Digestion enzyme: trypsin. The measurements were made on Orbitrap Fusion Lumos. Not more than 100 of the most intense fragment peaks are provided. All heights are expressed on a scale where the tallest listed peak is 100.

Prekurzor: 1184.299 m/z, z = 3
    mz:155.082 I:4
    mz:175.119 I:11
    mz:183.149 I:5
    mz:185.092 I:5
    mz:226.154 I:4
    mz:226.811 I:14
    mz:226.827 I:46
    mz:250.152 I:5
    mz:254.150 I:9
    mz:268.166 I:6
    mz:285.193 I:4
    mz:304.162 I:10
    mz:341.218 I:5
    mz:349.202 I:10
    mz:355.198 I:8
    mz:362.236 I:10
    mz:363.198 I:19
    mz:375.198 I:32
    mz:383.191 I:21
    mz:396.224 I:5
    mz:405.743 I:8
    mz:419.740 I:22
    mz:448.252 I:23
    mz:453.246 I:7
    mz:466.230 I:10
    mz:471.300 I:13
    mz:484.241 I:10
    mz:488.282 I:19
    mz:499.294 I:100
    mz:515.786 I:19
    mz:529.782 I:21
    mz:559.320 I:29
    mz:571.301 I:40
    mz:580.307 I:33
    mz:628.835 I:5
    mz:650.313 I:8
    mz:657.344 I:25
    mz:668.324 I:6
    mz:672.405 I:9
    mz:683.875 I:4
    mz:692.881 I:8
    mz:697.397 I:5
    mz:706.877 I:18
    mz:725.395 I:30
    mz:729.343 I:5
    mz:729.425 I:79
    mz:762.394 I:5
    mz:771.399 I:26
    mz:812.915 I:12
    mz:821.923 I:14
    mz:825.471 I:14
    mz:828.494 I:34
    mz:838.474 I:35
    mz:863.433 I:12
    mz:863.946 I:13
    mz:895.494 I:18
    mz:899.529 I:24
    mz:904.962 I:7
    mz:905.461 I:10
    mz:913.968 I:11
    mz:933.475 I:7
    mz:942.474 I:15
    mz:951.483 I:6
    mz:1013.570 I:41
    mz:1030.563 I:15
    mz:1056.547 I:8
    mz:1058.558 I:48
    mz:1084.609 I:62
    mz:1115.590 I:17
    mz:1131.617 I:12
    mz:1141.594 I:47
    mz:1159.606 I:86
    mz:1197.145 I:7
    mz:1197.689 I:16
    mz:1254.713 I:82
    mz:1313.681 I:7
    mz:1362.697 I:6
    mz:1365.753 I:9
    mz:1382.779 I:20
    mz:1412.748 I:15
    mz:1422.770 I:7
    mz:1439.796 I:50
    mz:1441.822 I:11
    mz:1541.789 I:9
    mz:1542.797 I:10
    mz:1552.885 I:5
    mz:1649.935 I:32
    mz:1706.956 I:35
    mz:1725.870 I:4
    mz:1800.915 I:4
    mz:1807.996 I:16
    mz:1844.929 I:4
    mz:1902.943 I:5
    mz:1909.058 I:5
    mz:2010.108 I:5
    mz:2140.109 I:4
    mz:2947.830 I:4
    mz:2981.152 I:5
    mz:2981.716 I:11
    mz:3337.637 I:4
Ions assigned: 155.082 [internal PG], 175.119 [y1], 250.152 [b2++], 254.150 [internal PGV], 268.166 [internal GPL], 304.162 [y2], 341.218 [internal AVGL], 355.198 [internal TPGV], 362.236 [b1], 363.198 [b4++], 375.198 [y3], 383.191 [internal PGVE], 396.224 [internal PLGQ], 405.743 [y8-H2O++], 419.740 [b5++], 448.252 [b6++], 453.246 [internal PLGQG], 471.300 [a2], 484.241 [internal PGVET], 488.282 [y4], 499.294 [b2], 529.782 [b7++], 559.320 [y5], 571.301 [b8-H2O++], 580.307 [b8++], 628.835 [b9++], 657.344 [b10++], 672.405 [y6], 697.397 [a4], 706.877 [b11++], 725.395 [b4], 729.425 [y7], 762.394 [b12-H2O++], 771.399 [b12++], 812.915 [b13-H2O++], 821.923 [b13++], 825.471 [y17++], 828.494 [y8], 838.474 [b5], 863.433 [b14-H2O++], 895.494 [b6], 899.529 [y9], 913.968 [b15-H2O++], 942.474 [b16-H2O++], 951.483 [b16++], 1013.570 [y10], 1030.563 [a7], 1056.547 [b18++], 1058.558 [b7], 1084.609 [y11], 1131.617 [a8], 1141.594 [b8-H2O], 1159.606 [b8], 1197.689 [y12], 1254.713 [y13], 1313.681 [b10], 1365.753 [y14-NH3], 1382.779 [y14], 1412.748 [b11], 1422.770 [y15-NH3], 1439.796 [y15], 1541.789 [b12], 1542.797 [b12 isotope], 1552.885 [y16], 1649.935 [y17], 1706.956 [y18], 1725.870 [b14-H2O], 1807.996 [y19], 1844.929 [b15], 1909.058 [y20], 2010.108 [y21]
Likeliest peptide: (tmtpro)-GHPEIGYTPGVETTTGPLGQGLANAVGLAIAER 99%
Formula: C150[13C]7H253N41[15N]2O50 | Cleavages seen: 31 of 32 | Neutral mass: 3549.875 Da | Specificity: one end was not made by the enzyme | Stretches of unproven order: P3-E4